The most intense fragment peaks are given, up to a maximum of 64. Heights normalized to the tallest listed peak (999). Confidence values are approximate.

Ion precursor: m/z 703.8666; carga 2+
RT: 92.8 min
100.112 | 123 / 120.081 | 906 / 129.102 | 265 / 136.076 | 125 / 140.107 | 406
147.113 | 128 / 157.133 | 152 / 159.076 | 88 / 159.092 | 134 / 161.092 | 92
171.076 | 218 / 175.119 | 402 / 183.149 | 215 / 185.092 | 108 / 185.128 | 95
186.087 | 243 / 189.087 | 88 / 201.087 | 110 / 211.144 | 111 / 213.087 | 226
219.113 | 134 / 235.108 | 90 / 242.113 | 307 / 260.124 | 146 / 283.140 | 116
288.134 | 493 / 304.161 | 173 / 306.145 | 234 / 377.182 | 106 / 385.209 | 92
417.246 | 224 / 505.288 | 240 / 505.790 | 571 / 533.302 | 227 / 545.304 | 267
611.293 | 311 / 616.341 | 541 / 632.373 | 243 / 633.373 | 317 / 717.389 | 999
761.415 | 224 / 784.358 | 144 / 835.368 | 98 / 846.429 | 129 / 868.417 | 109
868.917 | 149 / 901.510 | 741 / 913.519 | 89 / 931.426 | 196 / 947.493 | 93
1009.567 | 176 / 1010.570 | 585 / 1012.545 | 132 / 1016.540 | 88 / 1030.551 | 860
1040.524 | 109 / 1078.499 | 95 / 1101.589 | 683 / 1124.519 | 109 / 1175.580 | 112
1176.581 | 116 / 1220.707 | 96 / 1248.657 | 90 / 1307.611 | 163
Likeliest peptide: ASFAEK[Propionyl]TAQLER
How sure: probable
Other contenders: none in contention
PTMs: propionylation on K6
Chemical formula: C61H99N17O21
Monoisotopic mass: 1405.7201 Da
Matched intensity: 48%
Bond coverage: 10 of 11
Protein match: Plectin (PLEC, Q15149)
Neutral mass: 1405.719 Da
Residues whose order the peaks leave open: A1-S2
Peak assignments:
120.08	immonium F
159.08	b2+
175.12	y1+
201.09	AE internal
219.11	FA internal
235.11	SF internal
288.13	b3-H2O+
304.16	y2+
306.15	b3+
377.18	b4+
385.21	AEK[Propionyl] internal
417.25	y3+
545.30	y4+
616.34	y5+
717.39	y6+
901.51	y7+
1012.55	y8-H2O+
1030.55	y8+
1101.59	y9+
1248.66	y10+

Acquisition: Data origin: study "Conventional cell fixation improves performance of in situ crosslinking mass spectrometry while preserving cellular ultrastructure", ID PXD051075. Species in the dataset: Escherichia coli and Homo sapiens. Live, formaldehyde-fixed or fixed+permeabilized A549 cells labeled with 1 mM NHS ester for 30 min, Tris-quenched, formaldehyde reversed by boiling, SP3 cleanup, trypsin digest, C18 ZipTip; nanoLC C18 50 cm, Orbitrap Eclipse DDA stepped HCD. Experimental condition: strain: A549; material: cells; treatment: 4% formaldehyde fixation; dose: 1 mM labeling reagent; time: 30 min labeling; medium: Ham's F-12K with 10% FBS. The proteins were cleaved with trypsin. Instrument and fragmentation method: Orbitrap Eclipse, HCD.